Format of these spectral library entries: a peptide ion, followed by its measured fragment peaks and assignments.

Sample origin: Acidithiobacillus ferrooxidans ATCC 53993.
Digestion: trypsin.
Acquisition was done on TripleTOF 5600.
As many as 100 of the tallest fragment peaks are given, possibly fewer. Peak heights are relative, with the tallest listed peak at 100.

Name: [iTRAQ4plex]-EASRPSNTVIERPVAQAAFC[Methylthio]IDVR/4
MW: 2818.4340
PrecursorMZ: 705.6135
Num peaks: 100
110.074 12
120.082 20 immonium F
136.077 10
145.113 15
158.097 11
175.120 21 y1
235.102 9
246.159 10 a1
260.137 9
269.118 9
274.188 100 y2
287.168 10
291.217 21
331.175 14
358.226 9
386.216 15
390.275 8
401.236 10
421.250 9
444.245 14
457.277 15
458.219 11
475.209 15
486.271 20
494.249 12 b8²⁺
501.273 9
502.299 10 y4
513.306 9
530.273 13
553.264 8
571.296 15 b4-NH3
572.308 14
574.309 8
588.331 12 b4
598.320 8
600.334 10 b10²⁺
612.323 9
615.385 15
620.327 13
623.334 12
634.317 8
648.359 12
651.321 21
670.345 13
672.340 10
677.363 9
682.362 8
685.373 13 b5
688.340 11
700.371 9
713.368 15
734.387 21 b12-NH3²⁺
742.390 11
755.372 10 b6-NH3
761.413 9
766.410 10
774.439 9
792.381 10
798.358 9 y6
799.439 9
815.426 11
817.397 9
843.403 9
845.465 8
857.500 10
869.398 15 y7
880.383 10
894.450 8
914.484 9
920.444 15
940.428 23 y8
943.447 13
968.448 13
987.484 9 b8
1007.585 9
1051.494 15
1055.524 8
1074.545 10
1075.585 18
1086.547 15 b9
1104.540 14
1139.512 14 y10
1194.572 9
1201.564 13
1219.571 13
1221.618 9
1282.604 16
1328.658 9
1335.685 12
1733.836 17
1777.846 11
1850.996 10
1879.997 13 b16
1921.985 17
1994.054 20
2021.083 11
2022.048 18 b18
2141.103 12
2546.247 13 b22
2676.330 8
How sure: 0.99

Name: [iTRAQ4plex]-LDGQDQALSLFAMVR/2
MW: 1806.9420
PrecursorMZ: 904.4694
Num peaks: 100
145.113 29
175.116 30 y1
216.133 22
217.107 16
230.200 19 a1
246.169 20
285.172 17
299.140 20
315.137 17
339.147 17
343.166 24
373.215 43 b2
412.275 29
428.212 35 DQAL internal
430.239 21 b3
440.257 18
444.215 17
457.251 18
476.268 22 y4
483.306 40
499.248 28
501.287 19
530.292 23
539.280 18
557.312 15
558.298 25 b4
566.336 43
584.347 37
587.258 16
600.308 18
612.294 16
623.314 18
630.321 25
640.297 15
665.402 45
673.338 43 b5
683.431 17
684.403 24
690.331 17
713.371 20
718.363 14 y13²⁺
724.380 15
736.398 15
744.362 15
755.429 23
789.385 23
797.408 25
801.377 32 b6
823.447 55 y7
841.448 33
842.418 22
846.413 15
855.460 41
858.456 18
872.424 38 b7
881.472 18
888.466 16
926.515 16
927.503 28
929.537 15
936.488 16
966.505 15
972.523 15
979.511 19
981.521 15
985.515 21 b8
992.538 17
997.514 36
1007.582 47 y9
1008.560 19
1030.552 17
1043.551 23
1044.513 14
1054.521 17 b9-H2O
1059.535 16
1061.519 15
1101.523 15
1118.595 15 y10-NH3
1128.496 19
1135.628 100 y10
1210.703 25
1211.647 17
1211.696 63
1225.627 29
1250.648 48 y11
1297.730 49
1397.717 17
1402.655 18
1409.569 16
1428.723 32
1435.728 49 y13
1503.690 19
1515.746 26
1515.775 26
1517.799 28
1550.750 40 y14
1646.831 45
1646.867 29
1663.822 77
1789.929 25
How sure: 0.99

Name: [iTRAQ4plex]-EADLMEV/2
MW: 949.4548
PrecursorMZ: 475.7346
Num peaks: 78
102.059 5
104.057 4
110.071 4
118.089 6
120.083 3
136.079 2
145.111 8
158.085 3
175.122 6
183.116 8
229.120 8 y2-H2O
246.161 8 a1
262.131 2
273.168 3
274.155 11 b1
291.219 8
292.173 4
300.170 3
311.182 2
317.194 2 a2
340.135 3
345.190 9 b2
347.170 2
348.200 4
351.194 3
358.206 2
362.219 4
388.230 9
393.243 4
405.239 3
421.241 4
432.229 3 a3
437.223 3
442.215 3
446.235 2
450.255 2
459.266 3
460.210 100 b3
485.284 4
491.303 4
492.285 4
493.278 2
502.286 3
508.233 2
515.274 2
518.298 3
535.282 5
545.304 8 a4
556.334 2
572.315 2
573.300 36 b4
574.311 5
597.343 2
604.327 2
606.360 5
621.368 4
628.330 2
634.299 2
648.345 2
657.371 2
676.331 3
704.340 10 b5
716.393 2
732.369 2
748.465 2
760.395 2
762.398 2
771.416 2
777.410 3
799.448 1
805.445 3
806.479 8
807.363 4
815.416 1
833.377 3 b6
862.501 1
900.412 1
930.462 2
How sure: 0.95

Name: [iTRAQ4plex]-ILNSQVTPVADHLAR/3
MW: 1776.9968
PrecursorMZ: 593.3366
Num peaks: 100
110.074 29
136.078 19
145.115 28
157.105 9
169.137 11
175.121 13 y1
216.151 11
223.159 11
228.174 10
230.200 10 a1
235.122 9
246.160 13 y2
251.150 20 HL internal
255.148 13
258.195 29 b1
291.221 10
292.172 11
295.156 14
301.190 14
315.187 17
324.132 23 ADH internal
329.238 10
342.215 10 y3-NH3
360.223 8
362.222 10
366.178 12 DHL internal
371.283 33 b2
383.189 8
384.209 10
388.257 14
391.192 9
423.209 10
437.208 13
448.240 15
457.301 10
458.282 21
475.266 13
479.273 9 y4-NH3
485.319 57 b3
487.260 11
492.260 18
496.302 91 y4
499.293 13
502.252 11
508.257 11
520.262 18
529.278 8
534.273 8
543.354 11
544.348 23
545.319 6
547.266 9
554.340 30 b4-H2O
556.342 10
571.336 11
571.355 11
572.345 53 b4
584.321 9
585.323 12
589.366 47
605.327 10
611.259 13
611.331 16 y5
612.309 25
616.315 8
633.336 14 PVADHL internal
641.325 18
655.359 9
665.382 11
672.398 26
682.369 79 y6
698.374 9
700.404 71 b5
704.363 14 y13²⁺
715.377 7
717.482 10
722.360 9
726.379 8
739.361 6
747.383 6
755.453 8
764.391 6 y7-NH3
771.419 18
781.428 47 y7
791.445 7
798.411 15
799.455 16
804.392 14
828.455 6
839.420 22
844.412 6
861.454 11 y8-NH3
862.415 25
878.479 100 y8
879.522 8
935.508 11
961.501 8
967.471 10
979.536 20 y9
1153.501 7
How sure: 0.99